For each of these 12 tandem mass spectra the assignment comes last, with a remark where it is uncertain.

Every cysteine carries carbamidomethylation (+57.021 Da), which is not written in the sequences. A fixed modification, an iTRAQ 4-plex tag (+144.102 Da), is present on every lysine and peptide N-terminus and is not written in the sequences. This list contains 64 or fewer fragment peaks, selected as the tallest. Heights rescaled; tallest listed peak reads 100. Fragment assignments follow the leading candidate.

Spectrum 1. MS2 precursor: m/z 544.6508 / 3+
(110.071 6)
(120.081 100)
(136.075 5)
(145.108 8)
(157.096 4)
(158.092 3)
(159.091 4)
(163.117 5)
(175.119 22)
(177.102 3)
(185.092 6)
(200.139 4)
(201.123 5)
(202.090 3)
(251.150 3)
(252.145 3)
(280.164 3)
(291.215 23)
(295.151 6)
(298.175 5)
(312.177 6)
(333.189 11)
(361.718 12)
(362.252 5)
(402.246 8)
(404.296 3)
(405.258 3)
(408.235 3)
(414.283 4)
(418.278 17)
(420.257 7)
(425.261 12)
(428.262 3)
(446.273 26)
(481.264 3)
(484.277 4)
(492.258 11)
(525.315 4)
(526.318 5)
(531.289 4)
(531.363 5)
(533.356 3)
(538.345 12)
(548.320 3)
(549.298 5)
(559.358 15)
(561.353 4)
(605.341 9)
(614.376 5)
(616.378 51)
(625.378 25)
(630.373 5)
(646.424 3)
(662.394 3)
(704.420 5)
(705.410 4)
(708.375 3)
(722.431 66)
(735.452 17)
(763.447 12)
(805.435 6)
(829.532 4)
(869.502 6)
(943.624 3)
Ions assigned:
| m/z | ion |
|---|---|
| 110.07 | imm(H) |
| 120.08 | imm(F) |
| 145.11 | whole tag |
| 157.10 | int. PS-CO |
| 158.09 | y1-NH3 |
| 175.12 | y1 |
| 185.09 | int. PS |
| 201.12 | int. SI |
| 251.15 | int. IH |
| 280.16 | int. PSI-H2O |
| 295.15 | y2-NH3 |
| 298.18 | int. PSI |
| 312.18 | y2 |
| 333.19 | b2 |
| 361.72 | y6^2+ |
| 408.24 | y3-NH3 |
| 418.28 | a3 |
| 425.26 | y3 |
| 428.26 | b3-H2O |
| 446.27 | b3 |
| 531.36 | a4 |
| 538.35 | y4 |
| 548.32 | int. PSIIH |
| 559.36 | b4 |
| 616.38 | b5 |
| 625.38 | y5 |
| 704.42 | y6-H2O |
| 705.41 | y6-NH3 |
| 722.43 | y6 |
| 735.45 | a6 |
| 763.45 | b6 |
| 869.50 | y7 |
Interpretation: STLLGFFPSIIHR
Est. probability: 99%

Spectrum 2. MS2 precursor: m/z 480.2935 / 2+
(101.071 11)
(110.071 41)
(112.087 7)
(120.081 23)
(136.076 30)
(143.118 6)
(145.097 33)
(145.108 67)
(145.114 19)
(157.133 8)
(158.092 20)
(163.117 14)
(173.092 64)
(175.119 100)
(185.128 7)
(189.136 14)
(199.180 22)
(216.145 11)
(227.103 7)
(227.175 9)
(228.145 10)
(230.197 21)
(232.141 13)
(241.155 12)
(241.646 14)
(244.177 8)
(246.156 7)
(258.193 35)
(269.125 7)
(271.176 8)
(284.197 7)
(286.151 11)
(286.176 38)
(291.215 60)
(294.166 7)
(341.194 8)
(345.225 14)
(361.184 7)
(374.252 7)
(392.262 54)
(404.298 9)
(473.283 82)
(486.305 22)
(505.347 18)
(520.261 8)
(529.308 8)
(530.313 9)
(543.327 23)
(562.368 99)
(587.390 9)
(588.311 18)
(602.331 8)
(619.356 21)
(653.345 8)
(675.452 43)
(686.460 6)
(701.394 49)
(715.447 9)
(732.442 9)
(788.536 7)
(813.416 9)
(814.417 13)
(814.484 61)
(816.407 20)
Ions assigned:
| m/z | ion |
|---|---|
| 101.07 | imm(Q) |
| 112.09 | imm(R-NH3) |
| 145.11 | whole tag |
| 158.09 | y1-NH3 |
| 175.12 | y1 |
| 230.20 | a1 |
| 258.19 | b1 |
| 286.15 | y2-NH3 |
| 473.28 | y4 |
| 486.31 | b3 |
| 543.33 | b4 |
| 588.31 | y5 |
| 701.39 | y6 |
Interpretation: LLDGIQR via the M+1 peak
Est. probability: 90%
Other contenders: LLDGLQR via the M+1 peak, 5%

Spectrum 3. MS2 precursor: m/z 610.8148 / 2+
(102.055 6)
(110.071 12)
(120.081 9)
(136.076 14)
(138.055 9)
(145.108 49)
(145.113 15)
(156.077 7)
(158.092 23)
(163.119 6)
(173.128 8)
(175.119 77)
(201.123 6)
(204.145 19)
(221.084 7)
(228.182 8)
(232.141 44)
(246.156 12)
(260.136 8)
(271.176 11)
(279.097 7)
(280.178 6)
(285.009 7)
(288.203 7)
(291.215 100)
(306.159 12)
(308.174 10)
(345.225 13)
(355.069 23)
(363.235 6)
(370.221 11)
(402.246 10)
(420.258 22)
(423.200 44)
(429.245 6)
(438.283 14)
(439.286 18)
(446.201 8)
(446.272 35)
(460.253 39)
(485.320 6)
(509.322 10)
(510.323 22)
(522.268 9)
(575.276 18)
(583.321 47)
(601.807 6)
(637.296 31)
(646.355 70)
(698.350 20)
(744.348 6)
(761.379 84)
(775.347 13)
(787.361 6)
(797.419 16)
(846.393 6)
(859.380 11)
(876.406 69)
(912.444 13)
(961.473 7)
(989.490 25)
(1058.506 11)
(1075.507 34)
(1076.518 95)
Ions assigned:
| m/z | ion |
|---|---|
| 102.06 | imm(E) |
| 145.11 | whole tag |
| 158.09 | y1-NH3 |
| 173.13 | int. SL-CO |
| 175.12 | y1 |
| 201.12 | int. SL |
| 204.15 | a1 |
| 232.14 | b1 |
| 271.18 | y2-NH3 |
| 288.20 | y2 |
| 345.23 | b2 |
| 429.25 | y4-NH3 |
| 446.27 | y4 |
| 460.25 | b3 |
| 575.28 | b4 |
| 601.81 | p-H2O^2+ |
| 646.36 | y6 |
| 744.35 | y7-NH3 |
| 761.38 | y7 |
| 846.39 | b7 |
| 859.38 | y8-NH3 |
| 876.41 | y8 |
| 989.49 | y9 |
Interpretation: SLN[+0.9840]DAEASLR
Est. probability: 99%

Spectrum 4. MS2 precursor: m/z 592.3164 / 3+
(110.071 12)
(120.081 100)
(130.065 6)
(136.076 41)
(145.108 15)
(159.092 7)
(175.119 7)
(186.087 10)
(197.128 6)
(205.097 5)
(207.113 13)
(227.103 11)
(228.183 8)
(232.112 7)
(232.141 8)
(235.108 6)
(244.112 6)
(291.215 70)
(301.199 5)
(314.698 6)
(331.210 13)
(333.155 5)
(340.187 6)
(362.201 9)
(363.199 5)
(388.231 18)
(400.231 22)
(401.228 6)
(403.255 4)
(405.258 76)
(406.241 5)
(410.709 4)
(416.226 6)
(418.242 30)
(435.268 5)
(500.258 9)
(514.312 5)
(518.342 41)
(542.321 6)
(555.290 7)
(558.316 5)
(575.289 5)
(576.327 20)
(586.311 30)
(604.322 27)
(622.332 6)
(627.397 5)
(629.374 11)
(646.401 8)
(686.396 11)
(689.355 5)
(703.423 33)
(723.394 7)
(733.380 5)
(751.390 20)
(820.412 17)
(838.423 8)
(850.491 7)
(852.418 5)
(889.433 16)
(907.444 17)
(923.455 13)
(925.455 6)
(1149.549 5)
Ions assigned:
| m/z | ion |
|---|---|
| 145.11 | whole tag |
| 159.09 | imm(W) |
| 232.14 | b1 |
| 291.22 | y1 |
| 331.21 | b2 |
| 400.23 | b3-H2O |
| 418.24 | b3 |
| 576.33 | a4 |
| 586.31 | y10^2+ |
| 604.32 | b4 |
Interpretation: SVSWSEPGGRQ[+0.9840]APK
Est. probability: 35%
Other contenders: SVSWSEPGGRQAPK via the M+1 peak, 20%

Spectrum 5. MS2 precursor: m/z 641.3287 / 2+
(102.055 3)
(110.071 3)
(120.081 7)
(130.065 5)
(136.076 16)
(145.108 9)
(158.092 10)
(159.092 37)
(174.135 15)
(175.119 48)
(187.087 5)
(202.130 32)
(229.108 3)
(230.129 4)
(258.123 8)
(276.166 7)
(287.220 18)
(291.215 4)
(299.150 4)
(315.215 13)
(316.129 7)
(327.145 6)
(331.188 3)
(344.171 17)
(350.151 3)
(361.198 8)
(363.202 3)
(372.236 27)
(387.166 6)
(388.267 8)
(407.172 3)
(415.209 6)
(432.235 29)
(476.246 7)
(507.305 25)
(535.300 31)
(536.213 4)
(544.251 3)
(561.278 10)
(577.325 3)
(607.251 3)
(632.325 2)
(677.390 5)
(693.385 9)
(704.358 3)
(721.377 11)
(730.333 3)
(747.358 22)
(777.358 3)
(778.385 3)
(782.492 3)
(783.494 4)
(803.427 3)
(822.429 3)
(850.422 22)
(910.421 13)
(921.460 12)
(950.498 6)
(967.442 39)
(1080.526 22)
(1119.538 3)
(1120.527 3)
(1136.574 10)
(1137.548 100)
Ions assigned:
| m/z | ion |
|---|---|
| 102.06 | imm(E) |
| 136.08 | imm(Y) |
| 145.11 | whole tag |
| 158.09 | y1-NH3 |
| 159.09 | imm(W) |
| 174.14 | a1 |
| 175.12 | y1 |
| 202.13 | b1 |
| 230.13 | int. AW-CO |
| 258.12 | int. AW |
| 287.22 | a2 |
| 315.22 | b2 |
| 316.13 | int. WE |
| 344.17 | y2-NH3 |
| 350.15 | int. YW |
| 361.20 | y2 |
| 372.24 | b3 |
| 387.17 | int. WEA |
| 407.17 | int. GYW |
| 415.21 | y3-NH3 |
| 432.24 | y3 |
| 507.31 | a4 |
| 535.30 | b4 |
| 536.21 | int. GYWE |
| 544.25 | y4-NH3 |
| 561.28 | y4 |
| 632.33 | p-H2O^2+ |
| 693.39 | a5 |
| 721.38 | b5 |
| 730.33 | y5-NH3 |
| 747.36 | y5 |
| 822.43 | a6 |
| 850.42 | b6 |
| 910.42 | y6 |
| 921.46 | b7 |
| 967.44 | y7 |
| 1080.53 | y8 |
Interpretation: GLGYWEAWR
Est. probability: 99%

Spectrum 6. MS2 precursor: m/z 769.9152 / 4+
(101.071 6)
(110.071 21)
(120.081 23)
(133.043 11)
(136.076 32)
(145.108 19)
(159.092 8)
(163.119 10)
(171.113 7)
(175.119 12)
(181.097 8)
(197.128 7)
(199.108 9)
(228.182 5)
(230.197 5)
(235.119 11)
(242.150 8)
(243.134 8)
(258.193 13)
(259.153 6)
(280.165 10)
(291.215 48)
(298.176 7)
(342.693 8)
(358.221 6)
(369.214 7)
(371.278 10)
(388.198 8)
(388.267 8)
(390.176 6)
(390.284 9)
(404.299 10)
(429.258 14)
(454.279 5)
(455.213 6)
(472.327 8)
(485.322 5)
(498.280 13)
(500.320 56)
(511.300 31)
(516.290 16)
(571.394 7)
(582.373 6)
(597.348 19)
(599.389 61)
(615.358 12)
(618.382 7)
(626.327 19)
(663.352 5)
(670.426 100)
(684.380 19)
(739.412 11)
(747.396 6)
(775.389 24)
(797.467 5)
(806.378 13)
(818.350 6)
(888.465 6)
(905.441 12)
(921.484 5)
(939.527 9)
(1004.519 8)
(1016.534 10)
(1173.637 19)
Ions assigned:
| m/z | ion |
|---|---|
| 101.07 | imm(Q) |
| 110.07 | imm(H) |
| 133.04 | imm(C(cam)) |
| 136.08 | imm(Y) |
| 145.11 | whole tag |
| 259.15 | b1 |
| 280.17 | int. PTV-H2O |
| 291.22 | y1 |
| 298.18 | int. PTV |
| 358.22 | b2 |
| 369.21 | int. PTVA |
| 429.26 | b3 |
| 454.28 | y2 |
| 498.28 | b4-H2O |
| 511.30 | y3 |
| 516.29 | b4 |
| 597.35 | b5-H2O |
| 615.36 | b5 |
| 626.33 | y4 |
| 739.41 | y5 |
| 747.40 | a6 |
| 775.39 | b6 |
| 888.47 | b7 |
| 939.53 | y7 |
| 1016.53 | b8 |
| 1173.64 | y9 |
Interpretation: NVASVCLQIGYPTVASVPHSIIN[+0.9840]GYK
Est. probability: 99%

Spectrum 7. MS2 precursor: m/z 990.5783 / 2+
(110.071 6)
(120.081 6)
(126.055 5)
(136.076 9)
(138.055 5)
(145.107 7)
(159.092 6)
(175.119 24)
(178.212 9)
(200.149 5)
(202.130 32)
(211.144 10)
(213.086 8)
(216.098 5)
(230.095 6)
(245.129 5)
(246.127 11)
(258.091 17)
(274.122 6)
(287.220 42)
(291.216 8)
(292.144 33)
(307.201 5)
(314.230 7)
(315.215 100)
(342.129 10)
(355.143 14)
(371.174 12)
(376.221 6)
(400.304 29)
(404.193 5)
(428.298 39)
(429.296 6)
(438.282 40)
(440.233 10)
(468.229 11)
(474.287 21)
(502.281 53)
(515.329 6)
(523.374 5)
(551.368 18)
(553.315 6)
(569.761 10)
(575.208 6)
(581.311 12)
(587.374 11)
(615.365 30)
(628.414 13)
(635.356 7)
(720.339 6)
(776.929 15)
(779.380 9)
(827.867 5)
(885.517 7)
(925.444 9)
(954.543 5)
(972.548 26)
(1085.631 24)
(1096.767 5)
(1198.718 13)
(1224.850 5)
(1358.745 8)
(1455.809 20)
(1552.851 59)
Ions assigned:
| m/z | ion |
|---|---|
| 175.12 | y1 |
| 202.13 | b1 |
| 211.14 | int. LP |
| 216.10 | int. SQ |
| 230.10 | int. PC-CO |
| 246.13 | int. CI-CO |
| 258.09 | int. PC |
| 274.12 | int. CI |
| 287.22 | a2 |
| 315.22 | b2 |
| 355.14 | int. PPC |
| 371.17 | int. PCI |
| 400.30 | a3 |
| 428.30 | b3 |
| 468.23 | int. LPPC |
| 515.33 | y4 |
| 581.31 | int. PPCII |
| 628.41 | y5 |
| 776.93 | y13^2+ |
| 885.52 | y7 |
| 954.54 | y8-H2O |
| 972.55 | y8 |
| 1085.63 | y9 |
| 1198.72 | y10 |
| 1358.75 | y11 |
| 1455.81 | y12 |
| 1552.85 | y13 |
Interpretation: GLLPPCIISQELQVLR
Est. probability: 99%

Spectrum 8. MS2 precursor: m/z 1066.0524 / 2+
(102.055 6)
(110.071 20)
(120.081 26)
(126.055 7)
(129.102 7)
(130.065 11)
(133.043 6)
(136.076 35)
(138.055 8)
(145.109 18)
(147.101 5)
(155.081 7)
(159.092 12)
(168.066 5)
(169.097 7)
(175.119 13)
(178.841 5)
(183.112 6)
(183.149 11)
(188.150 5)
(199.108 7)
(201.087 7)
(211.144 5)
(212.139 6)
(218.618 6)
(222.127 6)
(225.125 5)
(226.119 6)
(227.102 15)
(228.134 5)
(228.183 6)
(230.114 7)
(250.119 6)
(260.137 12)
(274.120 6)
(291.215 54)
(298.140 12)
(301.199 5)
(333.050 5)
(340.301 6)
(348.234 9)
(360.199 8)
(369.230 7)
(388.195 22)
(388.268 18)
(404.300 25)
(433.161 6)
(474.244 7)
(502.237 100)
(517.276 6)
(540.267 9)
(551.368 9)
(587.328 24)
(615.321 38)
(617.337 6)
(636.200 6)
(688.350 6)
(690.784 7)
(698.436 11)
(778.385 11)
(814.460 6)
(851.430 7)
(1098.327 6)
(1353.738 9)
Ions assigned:
| m/z | ion |
|---|---|
| 102.06 | imm(E) |
| 120.08 | imm(F) |
| 136.08 | imm(Y) |
| 145.11 | whole tag |
| 169.10 | int. PA |
| 201.09 | int. AE |
| 228.13 | int. NI |
| 291.22 | y1 |
| 298.14 | int. PAE |
| 360.20 | a3 |
| 388.20 | b3 |
| 404.30 | y2 |
| 474.24 | a4 |
| 502.24 | b4 |
| 540.27 | int. PAELE |
| 551.37 | y3 |
| 587.33 | a5 |
| 615.32 | b5 |
| 698.44 | y4 |
| 778.39 | b6 |
Interpretation: GGENIYPAELEDFFLK via the M+1 peak
Est. probability: 99%

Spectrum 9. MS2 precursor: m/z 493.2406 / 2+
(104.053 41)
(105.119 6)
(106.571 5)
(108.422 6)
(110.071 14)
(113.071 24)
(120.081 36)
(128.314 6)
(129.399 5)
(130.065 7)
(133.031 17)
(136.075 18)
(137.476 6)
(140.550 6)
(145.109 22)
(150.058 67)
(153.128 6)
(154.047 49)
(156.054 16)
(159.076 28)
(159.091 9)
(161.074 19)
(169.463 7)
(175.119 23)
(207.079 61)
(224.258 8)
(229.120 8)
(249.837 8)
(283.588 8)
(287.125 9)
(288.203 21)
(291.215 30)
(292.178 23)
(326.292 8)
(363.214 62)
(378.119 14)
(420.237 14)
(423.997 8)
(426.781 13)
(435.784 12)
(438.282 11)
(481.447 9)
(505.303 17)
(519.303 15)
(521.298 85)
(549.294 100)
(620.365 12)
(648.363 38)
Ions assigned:
| m/z | ion |
|---|---|
| 104.05 | imm(M) |
| 120.08 | imm(F) |
| 145.11 | whole tag |
| 150.06 | y1 |
| 159.09 | imm(W) |
| 207.08 | y2 |
| 292.18 | b1 |
| 363.21 | b2 |
| 521.30 | a3 |
| 549.29 | b3 |
| 620.37 | a4 |
| 648.36 | b4 |
Interpretation: FAWVMGM
Est. probability: 98%

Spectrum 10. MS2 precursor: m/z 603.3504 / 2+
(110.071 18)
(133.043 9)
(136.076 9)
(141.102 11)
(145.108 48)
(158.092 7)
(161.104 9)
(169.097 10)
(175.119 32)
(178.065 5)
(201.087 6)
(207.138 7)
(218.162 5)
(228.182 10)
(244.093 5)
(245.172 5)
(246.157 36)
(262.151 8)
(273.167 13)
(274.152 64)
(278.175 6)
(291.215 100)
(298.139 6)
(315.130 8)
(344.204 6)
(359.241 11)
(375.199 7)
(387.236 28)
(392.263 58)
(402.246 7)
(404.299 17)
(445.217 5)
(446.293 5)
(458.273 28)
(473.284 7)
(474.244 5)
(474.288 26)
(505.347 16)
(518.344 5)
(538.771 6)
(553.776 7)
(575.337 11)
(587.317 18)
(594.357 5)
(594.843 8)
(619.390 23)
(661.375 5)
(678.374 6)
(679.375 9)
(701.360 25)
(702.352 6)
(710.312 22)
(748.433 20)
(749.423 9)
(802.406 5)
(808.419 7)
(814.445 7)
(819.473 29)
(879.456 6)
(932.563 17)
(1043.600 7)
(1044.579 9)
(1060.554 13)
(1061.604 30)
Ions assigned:
| m/z | ion |
|---|---|
| 145.11 | whole tag |
| 201.09 | int. AE |
| 244.09 | int. EN |
| 246.16 | a1 |
| 274.15 | b1 |
| 291.22 | y1 |
| 315.13 | int. AEN |
| 359.24 | a2 |
| 387.24 | b2 |
| 392.26 | y2 |
| 458.27 | b3 |
| 505.35 | y3 |
| 587.32 | b4 |
| 594.84 | p-NH3^2+ |
| 619.39 | y4 |
| 701.36 | b5 |
| 748.43 | y5 |
| 814.45 | b6 |
| 819.47 | y6 |
| 932.56 | y7 |
Interpretation: EIAENITK
Est. probability: 99%

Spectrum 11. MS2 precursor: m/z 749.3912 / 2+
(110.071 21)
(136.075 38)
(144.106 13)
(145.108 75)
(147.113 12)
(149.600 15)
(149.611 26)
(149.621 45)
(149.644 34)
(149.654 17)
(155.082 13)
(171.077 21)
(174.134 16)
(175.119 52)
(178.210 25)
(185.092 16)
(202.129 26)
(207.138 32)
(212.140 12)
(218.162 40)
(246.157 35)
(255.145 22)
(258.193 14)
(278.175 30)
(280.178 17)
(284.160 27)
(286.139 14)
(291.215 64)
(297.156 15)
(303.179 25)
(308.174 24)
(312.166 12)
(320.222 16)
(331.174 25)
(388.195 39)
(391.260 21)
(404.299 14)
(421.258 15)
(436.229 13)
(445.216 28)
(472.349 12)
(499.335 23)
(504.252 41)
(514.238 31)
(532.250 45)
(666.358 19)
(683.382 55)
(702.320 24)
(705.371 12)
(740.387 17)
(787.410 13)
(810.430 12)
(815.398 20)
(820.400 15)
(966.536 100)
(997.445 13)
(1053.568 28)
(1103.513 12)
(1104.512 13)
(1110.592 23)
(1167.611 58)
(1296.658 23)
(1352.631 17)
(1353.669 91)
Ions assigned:
| m/z | ion |
|---|---|
| 145.11 | whole tag |
| 174.13 | a1 |
| 175.12 | y1 |
| 202.13 | b1 |
| 255.15 | y2-NH3 |
| 284.16 | int. P[+15.9949]GL |
| 303.18 | a2 |
| 312.17 | y3-NH3 |
| 331.17 | b2 |
| 388.20 | b3 |
| 445.22 | b4 |
| 504.25 | a5 |
| 514.24 | b5-H2O |
| 532.25 | b5 |
| 666.36 | y7-NH3 |
| 683.38 | y7 |
| 702.32 | b7 |
| 740.39 | p-H2O^2+ |
| 787.41 | a8 |
| 815.40 | b8 |
| 966.54 | y10 |
| 1053.57 | y11 |
| 1110.59 | y12 |
| 1167.61 | y13 |
| 1296.66 | y14 |
Interpretation: GEGGSP[+15.9949]GLP[+15.9949]GIAGPR
Est. probability: 75%

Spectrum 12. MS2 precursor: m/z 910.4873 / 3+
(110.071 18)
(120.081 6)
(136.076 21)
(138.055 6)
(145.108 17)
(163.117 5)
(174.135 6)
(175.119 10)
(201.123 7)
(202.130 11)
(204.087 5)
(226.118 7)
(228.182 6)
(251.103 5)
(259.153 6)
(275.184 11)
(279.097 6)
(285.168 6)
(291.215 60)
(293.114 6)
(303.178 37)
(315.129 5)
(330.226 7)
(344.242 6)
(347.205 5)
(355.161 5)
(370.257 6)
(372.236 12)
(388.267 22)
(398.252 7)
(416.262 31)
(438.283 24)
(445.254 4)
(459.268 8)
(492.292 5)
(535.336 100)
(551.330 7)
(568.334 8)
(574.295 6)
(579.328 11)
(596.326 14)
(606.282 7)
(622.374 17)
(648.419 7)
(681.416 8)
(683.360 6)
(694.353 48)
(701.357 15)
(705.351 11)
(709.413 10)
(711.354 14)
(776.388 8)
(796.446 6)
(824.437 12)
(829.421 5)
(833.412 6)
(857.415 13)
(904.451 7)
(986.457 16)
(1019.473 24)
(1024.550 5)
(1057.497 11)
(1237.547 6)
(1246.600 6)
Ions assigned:
| m/z | ion |
|---|---|
| 110.07 | imm(H) |
| 120.08 | imm(F) |
| 136.08 | imm(Y) |
| 145.11 | whole tag |
| 174.14 | a1 |
| 201.12 | int. LS |
| 202.13 | b1 |
| 251.10 | int. YD-CO |
| 275.18 | a2 |
| 279.10 | int. YD |
| 285.17 | b2-H2O |
| 291.22 | y1 |
| 293.11 | int. YE |
| 303.18 | b2 |
| 330.23 | int. GK |
| 388.27 | a3 |
| 398.25 | b3-H2O |
| 416.26 | b3 |
| 438.28 | y2 |
| 445.25 | int. N[+0.9840]GK |
| 459.27 | int. GKE |
| 535.34 | y3 |
| 551.33 | a4 |
| 574.30 | int. N[+0.9840]GKE |
| 579.33 | b4 |
| 596.33 | int. GKEH |
| 622.37 | y8^2+ |
| 648.42 | y4 |
| 694.35 | b5 |
| 829.42 | a6 |
| 857.42 | b6 |
| 986.46 | b7 |
| 1057.50 | b8 |
Interpretation: GTIYDYEALSLN[+0.9840]GKEHIPFK via the M+1 peak
Est. probability: 90%

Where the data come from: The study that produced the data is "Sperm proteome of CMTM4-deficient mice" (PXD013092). The origin of the sample is Mus musculus. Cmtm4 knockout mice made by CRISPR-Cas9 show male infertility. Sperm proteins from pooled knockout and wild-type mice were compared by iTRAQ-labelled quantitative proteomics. Recorded for this sample: material: sperm; itraq mix: Cmtm4 knockout and wild type. The protease used was trypsin. Measurements were performed with Q Exactive as the instrument.